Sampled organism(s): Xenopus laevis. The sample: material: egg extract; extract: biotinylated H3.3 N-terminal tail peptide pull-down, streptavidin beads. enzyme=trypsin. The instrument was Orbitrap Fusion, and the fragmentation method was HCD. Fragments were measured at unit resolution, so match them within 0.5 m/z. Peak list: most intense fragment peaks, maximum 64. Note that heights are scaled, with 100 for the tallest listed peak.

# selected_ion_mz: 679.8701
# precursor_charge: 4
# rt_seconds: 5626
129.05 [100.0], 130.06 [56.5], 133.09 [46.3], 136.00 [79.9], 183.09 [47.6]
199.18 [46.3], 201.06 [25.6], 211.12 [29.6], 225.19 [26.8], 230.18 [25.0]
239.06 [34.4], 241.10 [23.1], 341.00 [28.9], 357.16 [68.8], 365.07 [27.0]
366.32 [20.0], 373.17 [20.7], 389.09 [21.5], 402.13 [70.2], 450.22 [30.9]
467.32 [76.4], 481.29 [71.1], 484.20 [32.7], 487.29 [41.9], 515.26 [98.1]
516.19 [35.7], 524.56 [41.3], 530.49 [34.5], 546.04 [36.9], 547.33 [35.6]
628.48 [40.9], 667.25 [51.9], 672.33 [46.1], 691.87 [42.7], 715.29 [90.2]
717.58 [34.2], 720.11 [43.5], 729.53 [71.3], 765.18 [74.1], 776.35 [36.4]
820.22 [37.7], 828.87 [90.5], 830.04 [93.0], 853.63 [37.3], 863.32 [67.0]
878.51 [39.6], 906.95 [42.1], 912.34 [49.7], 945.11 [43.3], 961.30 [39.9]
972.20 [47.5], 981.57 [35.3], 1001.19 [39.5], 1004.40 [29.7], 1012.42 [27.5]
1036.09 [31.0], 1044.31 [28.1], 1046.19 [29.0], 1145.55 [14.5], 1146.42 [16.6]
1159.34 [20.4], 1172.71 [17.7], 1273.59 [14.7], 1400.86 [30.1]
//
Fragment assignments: y1-H2O = 129.05, y14++ = 828.87, y13++ = 765.18, y12++ or b13++ = 729.53, b8++ = 481.29, y3 = 357.16, b8 = 961.30, y15++ = 878.51, b5 = 547.33, y17++ = 1036.09, b4 = 450.22, y9 = 1145.55
Likeliest peptide: [+42.0106]-AAHKPVEWVQAVVNRFDEQLPIK
Posterior probability: 90%
Next best: none
Mods: acetylation on the N-terminus
Elemental formula: C125H194N34O34
Precursor mass error: +0.6 ppm
Share of listed intensity explained: 24%
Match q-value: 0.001